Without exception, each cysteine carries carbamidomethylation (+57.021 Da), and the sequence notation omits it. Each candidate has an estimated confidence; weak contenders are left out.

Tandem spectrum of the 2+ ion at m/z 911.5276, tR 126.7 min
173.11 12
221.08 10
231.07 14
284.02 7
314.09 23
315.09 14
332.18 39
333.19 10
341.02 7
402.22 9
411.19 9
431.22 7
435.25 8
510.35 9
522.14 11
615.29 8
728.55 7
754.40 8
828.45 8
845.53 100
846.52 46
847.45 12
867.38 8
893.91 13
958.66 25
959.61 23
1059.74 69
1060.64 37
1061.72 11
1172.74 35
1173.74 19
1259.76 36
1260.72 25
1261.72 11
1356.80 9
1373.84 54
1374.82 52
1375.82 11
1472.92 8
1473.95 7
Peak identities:
m/z 435.25: y(3) +FLR
m/z 845.53: y(7)
m/z 958.66: y(8) +L
m/z 1059.74: y(9) +T
m/z 1172.74: y(10) +L
m/z 1259.76: y(11) +S
m/z 1373.84: y(12) +N
m/z 1472.92: y(13) +V
m/z 828.45: y(7)-NH3
m/z 1356.80: y(12)-NH3
m/z 231.07: b(2)-H2O
m/z 332.18: b(3)-H2O
m/z 431.22: b(4)-H2O
m/z 221.08: a(2)
m/z 846.52: y(7) 13C
m/z 1060.64: y(9) 13C
m/z 1173.74: y(10) 13C
m/z 1260.72: y(11) 13C
m/z 1374.82: y(12) 13C
m/z 1473.95: y(13) 13C
Candidate peptides: {"FTTVNSLTLPILSFLR": "confident"}
Matched intensity: 73%
Residues whose order the peaks leave open: F1-T3, P10-S13, F14-R16

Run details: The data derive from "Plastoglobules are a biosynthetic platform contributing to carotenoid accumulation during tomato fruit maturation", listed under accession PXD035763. Organism of origin: Solanum lycopersicum. Plastoglobules were isolated from chloroplasts of mature green tomato fruit and chromoplasts of ripe red fruit. Their proteomes were compared to test whether chromoplast plastoglobules act as a carotenoid biosynthesis platform. Two independent biological replicates were analysed per plastid type. Experimental condition: strain: Micro-Tom; material: fruit plastoglobules. The protease here was trypsin. The instrument was Orbitrap Exploris 480. Fragments were measured at unit resolution, so match them within 0.5 m/z.